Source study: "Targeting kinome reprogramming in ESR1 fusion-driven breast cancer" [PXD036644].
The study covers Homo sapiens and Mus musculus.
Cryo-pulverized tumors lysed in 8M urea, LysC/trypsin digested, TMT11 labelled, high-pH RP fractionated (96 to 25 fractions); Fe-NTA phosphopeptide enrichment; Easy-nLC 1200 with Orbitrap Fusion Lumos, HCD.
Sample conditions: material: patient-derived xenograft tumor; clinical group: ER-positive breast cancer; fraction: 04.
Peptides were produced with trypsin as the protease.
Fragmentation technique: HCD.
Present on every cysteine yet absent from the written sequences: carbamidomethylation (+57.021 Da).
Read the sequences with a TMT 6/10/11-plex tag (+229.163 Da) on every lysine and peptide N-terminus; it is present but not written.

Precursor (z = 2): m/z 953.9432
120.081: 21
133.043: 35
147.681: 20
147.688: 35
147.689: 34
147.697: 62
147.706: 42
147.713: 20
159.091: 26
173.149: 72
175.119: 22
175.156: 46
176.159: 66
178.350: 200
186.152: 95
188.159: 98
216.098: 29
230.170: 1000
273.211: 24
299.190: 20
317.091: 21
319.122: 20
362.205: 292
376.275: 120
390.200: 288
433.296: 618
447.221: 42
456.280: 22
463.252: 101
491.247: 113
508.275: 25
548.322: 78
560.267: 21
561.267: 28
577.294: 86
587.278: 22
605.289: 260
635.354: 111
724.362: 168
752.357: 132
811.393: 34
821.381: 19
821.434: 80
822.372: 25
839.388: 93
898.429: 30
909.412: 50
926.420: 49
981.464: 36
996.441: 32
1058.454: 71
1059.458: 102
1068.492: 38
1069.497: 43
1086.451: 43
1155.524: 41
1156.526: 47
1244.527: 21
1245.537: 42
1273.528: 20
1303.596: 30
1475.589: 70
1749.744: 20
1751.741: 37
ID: CTNFSSCWSDGK
ID confidence: 0.99
Modified residues: only the fixed ones
Chemical formula: C75[13C]8H125N19[15N]2O26S2
Theoretical neutral mass: 1905.8755 Da
Error: -1.9 ppm
Cleavages seen: 11 of 11
Precursor neutral mass: 1905.872 Da
Residues whose order the peaks leave open: none
Ions assigned: 120.08 = immonium F | 133.04 = immonium C(cam) | 159.09 = immonium W | 216.10 = internal TN | 230.17 = whole tag | 362.21 = a1+ | 376.28 = y1+ | 390.20 = b1+ | 433.30 = y2+ | 463.25 = a2+ | 491.25 = b2+ | 548.32 = y3+ | 577.29 = a3+ | 587.28 = b3-H2O+ | 605.29 = b3+ | 635.35 = y4+ | 724.36 = a4+ | 752.36 = b4+ | 811.39 = a5+ | 821.38 = b5-H2O+ | 821.43 = y5+ | 839.39 = b5+ | 898.43 = a6+ | 926.42 = b6+ | 981.46 = y6+ | 1058.45 = a7+ | 1068.49 = y7+ | 1069.50 = y7+ isotope | 1086.45 = b7+ | 1155.52 = y8+ | 1156.53 = y8+ isotope